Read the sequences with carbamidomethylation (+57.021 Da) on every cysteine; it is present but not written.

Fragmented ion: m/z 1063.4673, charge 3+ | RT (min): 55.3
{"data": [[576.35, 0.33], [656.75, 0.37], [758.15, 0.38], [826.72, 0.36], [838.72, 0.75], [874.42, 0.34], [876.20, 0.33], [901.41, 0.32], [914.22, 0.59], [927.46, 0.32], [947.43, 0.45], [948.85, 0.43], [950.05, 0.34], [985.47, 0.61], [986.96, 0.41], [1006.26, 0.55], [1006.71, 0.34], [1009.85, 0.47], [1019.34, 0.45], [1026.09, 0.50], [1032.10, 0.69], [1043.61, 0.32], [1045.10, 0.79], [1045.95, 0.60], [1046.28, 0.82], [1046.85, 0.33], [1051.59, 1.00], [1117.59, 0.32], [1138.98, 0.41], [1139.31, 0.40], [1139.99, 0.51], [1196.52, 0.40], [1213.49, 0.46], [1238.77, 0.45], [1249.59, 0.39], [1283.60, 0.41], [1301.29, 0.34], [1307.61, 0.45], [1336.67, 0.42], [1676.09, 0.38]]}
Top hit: TGGGMGYSSNPSGFSGGYTSSGGFNANLGGPSMK
P(correct): 0.90
Mods: none
Calculated monoisotopic mass: 3187.3611 Da
Bond coverage: 7 of 33
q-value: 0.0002
Observed mass: 3187.380 Da
Ions assigned: 576.35 [y(6)], 874.42 [y(9)], 901.41 [y(19)²⁺], 1138.98 [y(24)²⁺], 1196.52 [y(25)²⁺], 1249.59 [y(13)], 1336.67 [y(14)]

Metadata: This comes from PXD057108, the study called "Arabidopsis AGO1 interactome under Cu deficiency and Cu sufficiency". This sample is of Arabidopsis thaliana origin. Recorded for this sample: strain: Col-0; material: seedlings; time: 12 days growth; extract: Strep-Tactin affinity purification of TST-AGO1 complexes. The protein sample was treated with trypsin for digestion. MS instrument: Orbitrap Fusion | fragmentation: CID. Fragment masses are of low resolution, good to about 0.5 m/z.